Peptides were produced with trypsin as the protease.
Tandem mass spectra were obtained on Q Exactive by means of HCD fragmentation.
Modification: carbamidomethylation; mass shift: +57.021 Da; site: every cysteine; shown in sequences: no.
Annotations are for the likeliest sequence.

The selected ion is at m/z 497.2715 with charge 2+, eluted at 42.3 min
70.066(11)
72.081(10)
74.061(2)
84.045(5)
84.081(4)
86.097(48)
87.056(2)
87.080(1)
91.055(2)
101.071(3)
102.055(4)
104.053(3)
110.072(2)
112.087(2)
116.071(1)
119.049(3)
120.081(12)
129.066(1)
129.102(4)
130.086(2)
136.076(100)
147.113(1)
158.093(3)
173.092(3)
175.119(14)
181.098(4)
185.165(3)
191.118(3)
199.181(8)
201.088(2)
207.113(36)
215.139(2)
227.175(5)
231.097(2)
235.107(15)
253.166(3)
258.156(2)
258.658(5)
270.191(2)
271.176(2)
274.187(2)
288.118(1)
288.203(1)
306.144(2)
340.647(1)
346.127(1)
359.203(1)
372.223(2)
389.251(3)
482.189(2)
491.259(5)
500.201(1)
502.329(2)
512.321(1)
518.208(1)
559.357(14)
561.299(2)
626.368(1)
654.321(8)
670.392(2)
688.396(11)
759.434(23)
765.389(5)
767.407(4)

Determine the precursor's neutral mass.
With 1.00728 as the proton mass, (m/z − 1.00728) × 2 = 992.528 Da.

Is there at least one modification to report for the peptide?
No, nothing to report.

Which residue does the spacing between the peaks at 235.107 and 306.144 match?
Observed 71.037, residue mass 71.037, matched to alanine (A).

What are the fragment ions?
175.12 y1; 288.20 y2; 389.25 y3; 502.33 y4; 559.36 y5; 688.40 y6; 759.43 y7; 235.11 b2; 306.14 b3; 158.09 y1-NH3; 270.19 y2-H2O; 271.18 y2-NH3; 372.22 y3-NH3; 670.39 y6-H2O; 207.11 a2; 173.09 internal AE-CO; 201.09 internal AE; 215.14 internal LT; 74.06 imm(T); 84.05 imm(E-H2O); 86.10 imm(L/I); 102.06 imm(E); 112.09 imm(R-NH3); 136.08 imm(Y)

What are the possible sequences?
AYAEGLTLR, probability 99%